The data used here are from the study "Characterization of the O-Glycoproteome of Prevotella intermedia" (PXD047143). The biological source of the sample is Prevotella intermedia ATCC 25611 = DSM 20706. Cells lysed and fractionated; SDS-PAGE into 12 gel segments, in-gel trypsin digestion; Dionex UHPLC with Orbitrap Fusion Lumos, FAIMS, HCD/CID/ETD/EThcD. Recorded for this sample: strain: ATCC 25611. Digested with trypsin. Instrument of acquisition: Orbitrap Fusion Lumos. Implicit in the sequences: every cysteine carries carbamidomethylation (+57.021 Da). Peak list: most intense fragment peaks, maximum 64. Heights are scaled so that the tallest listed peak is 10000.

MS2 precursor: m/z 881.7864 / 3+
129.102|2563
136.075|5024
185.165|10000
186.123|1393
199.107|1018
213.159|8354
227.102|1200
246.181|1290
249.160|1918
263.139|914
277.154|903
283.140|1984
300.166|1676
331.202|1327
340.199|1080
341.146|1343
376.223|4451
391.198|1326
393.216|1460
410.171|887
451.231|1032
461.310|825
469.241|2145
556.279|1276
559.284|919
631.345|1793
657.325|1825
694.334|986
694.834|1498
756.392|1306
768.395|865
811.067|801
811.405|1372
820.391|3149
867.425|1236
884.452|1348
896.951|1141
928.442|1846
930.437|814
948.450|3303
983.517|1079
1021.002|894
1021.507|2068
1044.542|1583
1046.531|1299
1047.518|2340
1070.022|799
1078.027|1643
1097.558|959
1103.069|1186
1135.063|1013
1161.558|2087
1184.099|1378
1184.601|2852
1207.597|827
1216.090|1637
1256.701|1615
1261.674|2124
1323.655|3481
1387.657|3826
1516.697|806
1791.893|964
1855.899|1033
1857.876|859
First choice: IVYLNGKPNKEPENVQYTYM(ox)VK (0.99)
PTMs: oxidation on M20 | Calculated monoisotopic mass: 2642.3414 Da | Cleavages seen: 15 of 21 | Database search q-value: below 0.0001 | Observed mass: 2642.337 Da | Order not fixed by the main ion series: I1-V2, G6-K7, P8-K10, P12-E13, V21-K22
Interpreted peaks:
129.102,y1-H2O
136.075,Imm-Y
185.165,a2
186.123,int GK
199.107,int EP-CO
213.159,b2
227.102,int EP
246.181,y2
249.160,int YL-CO
263.139,int VY
277.154,int YL
300.166,int NGK
340.199,int KPN
341.146,int PEN
376.223,b3
391.198,int YLN
393.216,y3
410.171,int YM(ox)V
469.241,int PNKE
556.279,y4
657.325,y5
694.334,y11++
694.834,y11++ M+1
756.392,y6-CH4SO
811.067,y20+++
811.405,y20+++ M+1
820.391,y6
884.452,y7-CH4SO
928.442,y15++
930.437,y7-H2O
948.450,y7
983.517,y8-CH4SO
1021.002,y17++
1021.507,y17++ M+1
1044.542,b18++
1047.518,y8
1078.027,y18++
1097.558,y9-CH4SO
1161.558,y9
1184.099,y20-CH4SO++
1184.601,y20-CH4SO++ M+1
1207.597,y20-NH3++
1216.090,y20++
1256.701,b11
1323.655,y11-CH4SO
1387.657,y11
1516.697,y12
1791.893,y15-CH4SO
1855.899,y15